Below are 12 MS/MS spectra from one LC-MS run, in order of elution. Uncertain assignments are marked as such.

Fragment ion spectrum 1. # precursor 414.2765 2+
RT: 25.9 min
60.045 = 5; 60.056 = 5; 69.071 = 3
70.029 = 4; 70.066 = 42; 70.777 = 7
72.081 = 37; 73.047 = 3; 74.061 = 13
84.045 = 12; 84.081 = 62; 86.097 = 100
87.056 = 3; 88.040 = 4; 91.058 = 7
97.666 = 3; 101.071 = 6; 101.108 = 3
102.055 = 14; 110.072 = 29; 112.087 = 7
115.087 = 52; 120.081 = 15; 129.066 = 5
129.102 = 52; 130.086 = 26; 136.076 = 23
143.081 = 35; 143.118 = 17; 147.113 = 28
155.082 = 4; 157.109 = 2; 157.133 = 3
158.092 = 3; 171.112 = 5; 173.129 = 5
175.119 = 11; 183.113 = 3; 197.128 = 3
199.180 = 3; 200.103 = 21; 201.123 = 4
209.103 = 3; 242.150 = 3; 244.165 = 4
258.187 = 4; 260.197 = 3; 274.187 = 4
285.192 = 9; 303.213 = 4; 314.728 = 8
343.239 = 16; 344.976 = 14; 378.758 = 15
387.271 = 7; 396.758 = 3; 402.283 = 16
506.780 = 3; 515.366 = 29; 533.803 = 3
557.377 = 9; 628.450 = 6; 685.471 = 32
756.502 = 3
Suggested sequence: AAGLLVRK - 99%
Modifications: none
Precursor mass error: -0.5 ppm
Share of listed intensity explained: 67%
Assignments:
86.097 imm(L/I)
84.081 imm(K-NH3)
115.087 a(2)
129.102 y(1)-H2O
72.081 imm(V)
143.081 b(2)
685.471 y(6)
515.366 y(4)
147.113 y(1)
130.086 y(1)-NH3
200.103 b(3)
143.118 internal GL-CO
343.239 y(6)++
402.283 y(3)
378.758 y(7)++
314.728 y(5)++
112.087 imm(R-NH3)
101.071 internal AG-CO
628.450 y(5)
171.112 internal GL
129.066 internal AG
303.213 y(2)
258.187 y(4)++
242.150 internal AGL
101.108 imm(K)
756.502 y(7)

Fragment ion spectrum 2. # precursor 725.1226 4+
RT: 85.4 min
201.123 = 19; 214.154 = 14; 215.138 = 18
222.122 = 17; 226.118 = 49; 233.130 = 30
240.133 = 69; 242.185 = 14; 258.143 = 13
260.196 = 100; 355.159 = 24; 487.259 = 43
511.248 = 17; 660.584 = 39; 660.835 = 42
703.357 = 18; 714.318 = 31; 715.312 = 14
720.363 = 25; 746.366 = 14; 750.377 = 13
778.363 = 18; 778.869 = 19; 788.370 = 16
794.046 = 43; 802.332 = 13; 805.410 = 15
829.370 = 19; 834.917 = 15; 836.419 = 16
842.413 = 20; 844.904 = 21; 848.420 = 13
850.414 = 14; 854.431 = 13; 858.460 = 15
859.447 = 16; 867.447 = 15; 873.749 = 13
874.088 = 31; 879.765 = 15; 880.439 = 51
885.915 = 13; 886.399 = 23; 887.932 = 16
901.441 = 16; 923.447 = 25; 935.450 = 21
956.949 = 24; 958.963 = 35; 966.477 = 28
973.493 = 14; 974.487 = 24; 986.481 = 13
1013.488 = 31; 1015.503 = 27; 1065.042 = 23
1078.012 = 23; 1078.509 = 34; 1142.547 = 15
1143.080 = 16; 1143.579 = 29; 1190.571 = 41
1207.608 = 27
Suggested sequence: EKPQEGVVIAAGPGRFDGDDRVPMDIK with an M+1 precursor - 90%
Modifications: none
Share of listed intensity explained: 49%
Assignments:
260.196 y(2)
240.133 b(2)-H2O
880.439 y(25)+++
226.118 internal AGP
487.259 y(8)++
660.835 y(25)++++ isotope
660.584 y(25)++++
958.963 y(18)++
1143.579 y(22)++ isotope
1207.608 y(23)++
1015.503 y(19)++
923.447 y(17)++
720.363 p-H2O++++
355.159 internal PQE
1065.042 y(20)++
511.248 internal PQEGV
887.932 y(16)++
1143.080 y(22)++
805.410 y(23)+++
879.765 b(25)+++
867.447 b(8)
242.185 y(2)-H2O
850.414 b(8)-NH3
258.143 b(2)
750.377 b(7)-H2O

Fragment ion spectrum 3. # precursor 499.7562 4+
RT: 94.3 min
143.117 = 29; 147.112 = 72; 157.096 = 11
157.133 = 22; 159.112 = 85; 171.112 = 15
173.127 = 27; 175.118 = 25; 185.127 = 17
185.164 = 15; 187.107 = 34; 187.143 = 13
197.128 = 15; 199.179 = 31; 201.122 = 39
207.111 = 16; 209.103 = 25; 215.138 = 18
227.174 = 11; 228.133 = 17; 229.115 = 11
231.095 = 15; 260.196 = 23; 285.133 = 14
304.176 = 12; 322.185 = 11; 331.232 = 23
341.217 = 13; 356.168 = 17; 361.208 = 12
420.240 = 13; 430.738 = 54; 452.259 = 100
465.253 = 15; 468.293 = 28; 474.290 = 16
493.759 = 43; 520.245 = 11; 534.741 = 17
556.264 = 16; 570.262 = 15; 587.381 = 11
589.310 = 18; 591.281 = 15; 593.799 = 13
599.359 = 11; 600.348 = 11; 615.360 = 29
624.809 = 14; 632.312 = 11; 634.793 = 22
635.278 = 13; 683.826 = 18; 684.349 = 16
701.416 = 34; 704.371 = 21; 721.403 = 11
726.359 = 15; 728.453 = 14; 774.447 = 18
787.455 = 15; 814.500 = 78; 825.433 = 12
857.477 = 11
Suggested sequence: SFREALRC[Trioxidation]GAEIFHALK - 85%; alternatively something unlisted - 15%
Modifications: trioxidation on C8
Precursor mass error: -2.0 ppm
Share of listed intensity explained: 29%
Assignments:
147.112 y(1)
430.738 b(7)++
615.360 y(5)
468.293 y(4)
331.232 y(3)
260.196 y(2)
634.793 b(11)++
704.371 b(6)
356.168 internal FHA
534.741 b(9)++
207.111 a(2)
570.262 b(10)++
591.281 b(5)
728.453 y(6)
420.240 y(7)-H2O++
322.185 internal HAL
520.245 b(4)
857.477 y(7)

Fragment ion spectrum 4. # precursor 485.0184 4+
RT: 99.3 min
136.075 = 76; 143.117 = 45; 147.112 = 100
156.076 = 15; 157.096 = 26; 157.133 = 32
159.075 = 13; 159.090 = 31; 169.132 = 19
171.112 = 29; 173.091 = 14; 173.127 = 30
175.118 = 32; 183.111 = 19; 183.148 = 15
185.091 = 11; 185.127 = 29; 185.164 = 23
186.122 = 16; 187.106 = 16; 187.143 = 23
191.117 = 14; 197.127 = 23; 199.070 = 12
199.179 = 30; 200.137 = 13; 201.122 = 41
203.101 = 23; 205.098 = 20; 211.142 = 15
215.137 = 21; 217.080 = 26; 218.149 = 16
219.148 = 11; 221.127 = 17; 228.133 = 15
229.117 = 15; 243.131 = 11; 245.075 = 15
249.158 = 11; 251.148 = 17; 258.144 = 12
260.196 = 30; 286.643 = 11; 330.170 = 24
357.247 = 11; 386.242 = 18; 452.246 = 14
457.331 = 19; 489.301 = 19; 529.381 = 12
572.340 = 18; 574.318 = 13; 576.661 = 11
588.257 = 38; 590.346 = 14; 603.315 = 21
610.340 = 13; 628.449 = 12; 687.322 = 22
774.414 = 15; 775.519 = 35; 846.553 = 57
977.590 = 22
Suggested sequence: GSGKQ[Deamidated]EVATTMAFVRLLK - 90%
Modifications: deamidation on Q5
Precursor mass error: -0.4 ppm
Share of listed intensity explained: 27%
Assignments:
147.112 y(1)
846.553 y(7)
588.257 b(6)
775.519 y(6)
260.196 y(2)
187.143 y(3)++
977.590 y(8)
687.322 b(7)
489.301 y(8)++
590.346 y(10)++
628.449 y(5)
529.381 y(4)

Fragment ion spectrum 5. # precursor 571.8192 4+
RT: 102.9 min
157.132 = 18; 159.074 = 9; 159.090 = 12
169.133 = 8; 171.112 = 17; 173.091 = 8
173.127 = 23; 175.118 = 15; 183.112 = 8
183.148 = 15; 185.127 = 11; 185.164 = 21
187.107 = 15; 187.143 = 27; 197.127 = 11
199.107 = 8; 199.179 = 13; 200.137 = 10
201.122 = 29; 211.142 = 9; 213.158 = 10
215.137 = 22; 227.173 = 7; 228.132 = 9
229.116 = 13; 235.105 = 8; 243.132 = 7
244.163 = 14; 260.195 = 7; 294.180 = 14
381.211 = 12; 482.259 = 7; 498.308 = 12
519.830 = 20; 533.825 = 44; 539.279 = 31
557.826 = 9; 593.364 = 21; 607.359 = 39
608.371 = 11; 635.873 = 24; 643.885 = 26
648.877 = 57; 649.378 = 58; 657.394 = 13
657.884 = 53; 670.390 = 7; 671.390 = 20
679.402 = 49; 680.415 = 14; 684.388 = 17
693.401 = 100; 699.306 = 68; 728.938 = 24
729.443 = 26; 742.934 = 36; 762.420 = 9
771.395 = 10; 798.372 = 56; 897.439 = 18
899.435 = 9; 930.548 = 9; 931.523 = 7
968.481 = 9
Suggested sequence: AAIRRGVLASAFTAVVC[Carbamidomethyl]GTSFK with an M+2 precursor - 99%
Modifications: carbamidomethylation on C17
Share of listed intensity explained: 55%
Assignments:
693.401 b(14)++
699.306 y(6)
649.378 b(13)-H2O++ isotope
648.877 b(13)-H2O++
798.372 y(7)
657.884 b(13)++
533.825 b(11)++
607.359 b(12)++
742.934 b(15)++
539.279 y(5)
185.164 internal VL-CO
897.439 y(8)
157.132 internal AI-CO
684.388 b(14)-H2O++
171.112 internal AV
294.180 y(2)
498.308 b(10)++
381.211 y(3)
185.127 internal AI
213.158 internal VL
968.481 y(9)
159.074 internal AS
235.105 internal SF
173.091 internal TA
482.259 y(4)

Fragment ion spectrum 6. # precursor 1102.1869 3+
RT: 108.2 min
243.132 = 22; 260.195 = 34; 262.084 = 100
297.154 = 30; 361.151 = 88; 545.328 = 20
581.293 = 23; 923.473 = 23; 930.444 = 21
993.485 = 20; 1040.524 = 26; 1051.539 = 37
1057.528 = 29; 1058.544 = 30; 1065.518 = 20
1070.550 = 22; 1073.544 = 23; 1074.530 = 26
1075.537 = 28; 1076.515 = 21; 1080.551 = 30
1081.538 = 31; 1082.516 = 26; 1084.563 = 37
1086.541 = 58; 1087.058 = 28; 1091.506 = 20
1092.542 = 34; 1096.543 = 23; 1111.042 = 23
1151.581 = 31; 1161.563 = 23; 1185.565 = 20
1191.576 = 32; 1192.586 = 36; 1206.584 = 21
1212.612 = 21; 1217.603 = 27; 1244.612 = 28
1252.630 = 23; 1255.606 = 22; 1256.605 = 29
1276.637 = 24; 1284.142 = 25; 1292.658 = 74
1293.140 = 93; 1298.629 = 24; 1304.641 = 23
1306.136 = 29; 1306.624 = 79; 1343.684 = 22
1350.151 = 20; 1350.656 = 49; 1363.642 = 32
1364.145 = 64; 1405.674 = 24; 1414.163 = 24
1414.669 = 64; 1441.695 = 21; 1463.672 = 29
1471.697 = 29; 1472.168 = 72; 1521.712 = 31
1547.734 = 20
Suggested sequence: M[Oxidation]NVDTDTQYAYTRPVAGWMYTNYEGVLK with an M+2 precursor - 85%; alternatively something unlisted - 15%
Modifications: oxidation on M1
Share of listed intensity explained: 34%
Assignments:
262.084 b(2)
361.151 b(3)
1414.669 y(24)++ isotope
1364.145 y(23)++ isotope
1086.541 y(9)
260.195 y(2)
1363.642 y(23)++
1191.576 y(20)++
297.154 b(3)-CH4SO
1471.697 y(25)++
1306.136 y(22)++
1074.530 y(18)++
1414.163 y(24)++
1405.674 y(24)-NH3++
923.473 y(8)
1255.606 y(21)++
1065.518 y(18)-H2O++
545.328 y(5)

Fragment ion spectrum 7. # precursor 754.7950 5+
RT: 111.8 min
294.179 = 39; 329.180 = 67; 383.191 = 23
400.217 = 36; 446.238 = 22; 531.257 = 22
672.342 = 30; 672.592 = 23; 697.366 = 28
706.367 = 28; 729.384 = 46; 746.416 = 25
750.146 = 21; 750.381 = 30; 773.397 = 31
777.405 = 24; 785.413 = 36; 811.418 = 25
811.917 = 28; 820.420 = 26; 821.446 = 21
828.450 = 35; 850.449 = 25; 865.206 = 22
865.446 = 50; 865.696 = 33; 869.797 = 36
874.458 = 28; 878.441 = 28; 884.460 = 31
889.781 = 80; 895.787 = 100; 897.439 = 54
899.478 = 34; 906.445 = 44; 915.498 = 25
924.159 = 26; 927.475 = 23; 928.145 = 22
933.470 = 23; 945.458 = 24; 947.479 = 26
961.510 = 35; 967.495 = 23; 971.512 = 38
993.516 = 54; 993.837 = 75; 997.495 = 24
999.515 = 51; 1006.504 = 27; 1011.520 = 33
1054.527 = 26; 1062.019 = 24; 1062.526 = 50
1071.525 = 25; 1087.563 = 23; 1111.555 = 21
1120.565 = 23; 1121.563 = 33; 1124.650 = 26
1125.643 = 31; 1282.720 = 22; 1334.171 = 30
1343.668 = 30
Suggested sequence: TNLAMLQPTIPGYKVETVGDDIAWMRPGPDGRLR with an M+2 precursor - 90%
Modifications: none
Share of listed intensity explained: 39%
Assignments:
895.787 y(24)+++
329.180 b(3)
897.439 y(16)-H2O++
999.515 y(27)+++
1062.526 y(19)-NH3++
906.445 y(16)++
400.217 b(4)
1334.171 y(24)-H2O++
811.917 y(14)-NH3++
697.366 y(12)-H2O++
706.367 y(12)++
1006.504 y(18)++
947.479 y(17)-NH3++
820.420 y(14)++
811.418 y(14)-H2O++
850.449 y(8)-NH3
997.495 y(18)-H2O++
1062.019 y(19)-H2O++
933.470 y(25)+++
1120.565 y(20)++
383.191 b(4)-NH3
531.257 b(5)
446.238 internal PGYK
1111.555 y(20)-H2O++

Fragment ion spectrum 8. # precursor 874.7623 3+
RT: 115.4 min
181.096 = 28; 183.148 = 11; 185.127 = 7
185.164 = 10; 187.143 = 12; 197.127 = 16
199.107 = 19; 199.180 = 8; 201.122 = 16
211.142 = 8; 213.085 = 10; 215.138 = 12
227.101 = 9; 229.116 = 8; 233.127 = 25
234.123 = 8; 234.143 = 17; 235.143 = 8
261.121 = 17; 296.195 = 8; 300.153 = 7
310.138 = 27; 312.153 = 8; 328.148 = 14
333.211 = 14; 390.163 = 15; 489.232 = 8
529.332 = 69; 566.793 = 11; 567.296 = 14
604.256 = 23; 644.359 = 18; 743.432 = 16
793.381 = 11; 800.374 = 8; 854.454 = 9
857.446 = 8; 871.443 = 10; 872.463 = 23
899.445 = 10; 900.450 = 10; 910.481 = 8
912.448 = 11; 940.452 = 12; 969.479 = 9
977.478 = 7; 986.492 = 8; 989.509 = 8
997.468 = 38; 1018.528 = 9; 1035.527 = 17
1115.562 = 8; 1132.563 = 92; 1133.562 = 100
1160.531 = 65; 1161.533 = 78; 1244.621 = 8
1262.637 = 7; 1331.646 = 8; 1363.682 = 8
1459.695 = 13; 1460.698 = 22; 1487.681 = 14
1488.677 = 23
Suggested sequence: NFLRMMFGYPTEPYEVDPVVSK with an M+3 precursor - 99%
Modifications: none
Share of listed intensity explained: 51%
Assignments:
1161.533 b(9) isotope
529.332 y(5)
1160.531 b(9)
997.468 b(8)
310.138 internal PTE-H2O
604.256 internal PYEVD
872.463 y(8)
1488.677 b(12) isotope
644.359 y(6)
234.143 y(2)
1035.527 y(9)
743.432 y(7)
390.163 internal EPY
328.148 internal PTE
333.211 y(3)
567.296 y(10)++ isotope
1487.681 b(12)
940.452 b(7)
566.793 y(10)++
793.381 b(6)
912.448 a(7)
854.454 y(8)-H2O
969.479 a(8)
489.232 internal PYEV
234.123 a(2)
296.195 internal PVV
1115.562 y(10)-NH3
312.153 internal VDP

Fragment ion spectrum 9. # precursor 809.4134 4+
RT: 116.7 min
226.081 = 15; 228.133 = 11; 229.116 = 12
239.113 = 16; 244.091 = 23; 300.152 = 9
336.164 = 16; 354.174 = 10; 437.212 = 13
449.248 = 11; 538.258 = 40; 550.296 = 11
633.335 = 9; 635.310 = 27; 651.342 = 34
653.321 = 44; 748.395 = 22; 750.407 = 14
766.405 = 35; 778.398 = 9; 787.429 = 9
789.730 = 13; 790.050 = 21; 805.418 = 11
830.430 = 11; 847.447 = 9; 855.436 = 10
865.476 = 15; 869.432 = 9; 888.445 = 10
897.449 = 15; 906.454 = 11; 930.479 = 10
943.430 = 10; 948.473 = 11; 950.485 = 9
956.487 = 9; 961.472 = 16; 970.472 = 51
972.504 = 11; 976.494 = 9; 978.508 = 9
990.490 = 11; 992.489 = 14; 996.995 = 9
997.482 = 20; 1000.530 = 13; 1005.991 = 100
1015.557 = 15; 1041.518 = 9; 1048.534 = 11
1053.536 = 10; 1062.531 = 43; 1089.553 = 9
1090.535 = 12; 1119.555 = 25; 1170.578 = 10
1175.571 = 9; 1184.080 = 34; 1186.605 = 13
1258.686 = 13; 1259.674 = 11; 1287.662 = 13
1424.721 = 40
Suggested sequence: TTATALRDGIWTHPSTTEALNEVLGELHTP with an M+3 precursor - 90%
Modifications: none
Share of listed intensity explained: 69%
Assignments:
1005.991 b(19)++
970.472 b(18)++
653.321 y(6)
1062.531 b(20)++
1424.721 b(13)
766.405 y(7)
1184.080 b(22)++
635.310 y(6)-H2O
1119.555 b(21)++
244.091 internal NE
748.395 y(7)-H2O
997.482 b(19)-NH3++
961.472 b(18)-H2O++
239.113 internal TH
336.164 y(3)-H2O
865.476 y(8)
897.449 b(17)-NH3++
226.081 internal NE-H2O
1186.605 b(11)
1287.662 b(12)
437.212 internal GELH
789.730 b(22)+++
1000.530 b(10)
229.116 internal EV
1090.535 y(10)-H2O
830.430 b(8)
1259.674 a(12)
228.133 internal LN
449.248 y(4)-H2O
855.436 b(16)++
1053.536 b(20)-H2O++
354.174 y(3)
996.995 b(19)-H2O++
976.494 y(9)-H2O
1175.571 b(22)-NH3++
869.432 b(9)-H2O
300.152 internal LGE

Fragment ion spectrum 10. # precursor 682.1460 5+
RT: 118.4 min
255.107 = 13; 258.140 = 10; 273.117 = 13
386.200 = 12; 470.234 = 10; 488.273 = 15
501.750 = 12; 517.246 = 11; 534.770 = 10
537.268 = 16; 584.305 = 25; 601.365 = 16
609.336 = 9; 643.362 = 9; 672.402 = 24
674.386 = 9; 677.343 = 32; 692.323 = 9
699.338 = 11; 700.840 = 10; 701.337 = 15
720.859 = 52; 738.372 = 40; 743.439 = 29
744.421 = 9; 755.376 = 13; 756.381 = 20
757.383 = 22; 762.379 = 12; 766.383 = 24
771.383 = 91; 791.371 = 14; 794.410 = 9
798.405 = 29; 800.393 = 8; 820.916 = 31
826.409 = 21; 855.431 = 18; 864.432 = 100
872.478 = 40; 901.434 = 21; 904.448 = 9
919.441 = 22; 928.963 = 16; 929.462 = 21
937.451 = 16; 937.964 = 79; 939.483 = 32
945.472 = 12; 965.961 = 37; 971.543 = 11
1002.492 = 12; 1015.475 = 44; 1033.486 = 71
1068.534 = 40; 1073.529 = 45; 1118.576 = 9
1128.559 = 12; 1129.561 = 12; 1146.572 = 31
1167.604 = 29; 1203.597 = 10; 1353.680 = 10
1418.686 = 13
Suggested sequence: EILRDEYNIGTNIFSVTSWVELAREGHEK with an M+1 precursor - 98%
Modifications: none
Share of listed intensity explained: 71%
Assignments:
864.432 y(15)++
771.383 y(13)++
937.964 y(16)++
1033.486 b(8)
720.859 y(12)++
1015.475 b(8)-H2O
738.372 b(6)-H2O
1068.534 y(9)
677.343 y(11)++
1146.572 b(9)
820.916 y(14)++
1167.604 y(10)
584.305 y(10)++
766.383 b(13)++
757.383 b(13)-H2O++
919.441 b(7)
929.462 y(16)-H2O++ isotope
826.409 y(7)
901.434 b(7)-H2O
756.381 b(6)
855.431 y(15)-H2O++
928.963 y(16)-H2O++
701.337 b(12)-H2O++ isotope
273.117 internal GTN
755.376 y(6)
255.107 internal GTN-H2O
1418.686 b(12)
386.200 internal NIGT
1129.561 b(9)-H2O isotope
1128.559 b(9)-H2O
762.379 y(13)-H2O++
517.246 b(8)++
700.840 b(12)-H2O++
534.770 y(9)++
470.234 y(4)
258.140 y(2)-H2O
1353.680 y(11)
1203.597 b(10)
609.336 b(5)-H2O
1118.576 a(9)

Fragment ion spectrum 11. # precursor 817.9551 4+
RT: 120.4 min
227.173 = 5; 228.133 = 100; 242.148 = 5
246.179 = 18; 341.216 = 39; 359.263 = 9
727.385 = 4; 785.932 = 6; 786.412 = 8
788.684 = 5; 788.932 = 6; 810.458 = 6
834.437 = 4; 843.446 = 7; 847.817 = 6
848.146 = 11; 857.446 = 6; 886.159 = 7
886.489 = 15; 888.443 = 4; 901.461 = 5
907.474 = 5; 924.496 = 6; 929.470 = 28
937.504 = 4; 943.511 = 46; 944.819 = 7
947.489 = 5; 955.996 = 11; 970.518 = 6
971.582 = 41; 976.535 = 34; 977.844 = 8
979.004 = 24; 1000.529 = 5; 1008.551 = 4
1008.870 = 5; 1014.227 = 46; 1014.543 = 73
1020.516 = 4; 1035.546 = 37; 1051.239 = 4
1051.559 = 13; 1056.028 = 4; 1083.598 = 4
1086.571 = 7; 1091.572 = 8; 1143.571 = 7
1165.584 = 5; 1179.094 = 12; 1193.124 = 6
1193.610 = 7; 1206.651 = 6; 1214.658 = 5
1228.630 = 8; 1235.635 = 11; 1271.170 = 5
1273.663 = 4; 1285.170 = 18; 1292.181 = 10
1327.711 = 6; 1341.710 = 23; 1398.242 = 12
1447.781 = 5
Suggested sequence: VQLVGDDLFVTN[Deamidated]VERLGRGIDSGVANALLVK - 35%; alternatively something unlisted - 65%
Assignments:
228.133 b(2)
1014.543 y(29)+++
971.582 y(10)
341.216 b(3)
1035.546 b(19)++
246.179 y(2)
886.489 y(25)+++
848.146 y(24)+++
359.263 y(3)
1086.571 b(10)
810.458 y(23)+++
1193.124 b(22)++
1206.651 y(23)-NH3++
242.148 internal QL
1271.170 b(24)++
227.173 internal LL
1008.551 b(29)+++
1083.598 y(21)-NH3++

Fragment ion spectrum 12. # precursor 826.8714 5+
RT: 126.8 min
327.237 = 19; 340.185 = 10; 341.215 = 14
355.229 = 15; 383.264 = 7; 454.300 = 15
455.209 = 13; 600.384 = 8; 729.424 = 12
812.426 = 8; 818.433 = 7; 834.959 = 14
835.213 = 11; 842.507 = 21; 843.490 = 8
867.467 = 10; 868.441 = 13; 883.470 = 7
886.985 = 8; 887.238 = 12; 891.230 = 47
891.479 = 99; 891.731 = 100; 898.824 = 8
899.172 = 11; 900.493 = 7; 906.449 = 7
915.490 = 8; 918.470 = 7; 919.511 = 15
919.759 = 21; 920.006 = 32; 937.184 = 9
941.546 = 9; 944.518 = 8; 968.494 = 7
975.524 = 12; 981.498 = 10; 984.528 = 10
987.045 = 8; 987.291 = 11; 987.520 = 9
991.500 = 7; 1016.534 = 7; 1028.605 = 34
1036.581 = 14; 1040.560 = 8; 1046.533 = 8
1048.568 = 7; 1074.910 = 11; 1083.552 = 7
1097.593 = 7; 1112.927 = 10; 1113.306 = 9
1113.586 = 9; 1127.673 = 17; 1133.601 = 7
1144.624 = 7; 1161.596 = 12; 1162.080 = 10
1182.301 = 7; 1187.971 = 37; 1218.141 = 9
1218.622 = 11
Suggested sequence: AIGLVIPELN[Deamidated]GKLDGSAQRVPVATGSLTELVSVLERPVTK with an M+2 precursor - 85%; alternatively something unlisted - 15%
Modifications: deamidation on N10
Share of listed intensity explained: 26%
Assignments:
1187.971 y(34)+++
1028.605 y(9)
842.507 y(7)
327.237 a(4)
1127.673 y(10)
355.229 b(4)
454.300 b(5)
1036.581 y(30)+++
455.209 internal PELN[Deamidated]
729.424 y(6)
1074.910 y(31)+++
340.185 internal IPE
937.184 y(27)+++
600.384 y(5)
383.264 internal IGLV

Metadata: Conditions of this sample: organism: Homo sapiens; material: dental calculus (archaeological). Protease used: trypsin. Which instrument and fragmentation? Q Exactive Plus and HCD.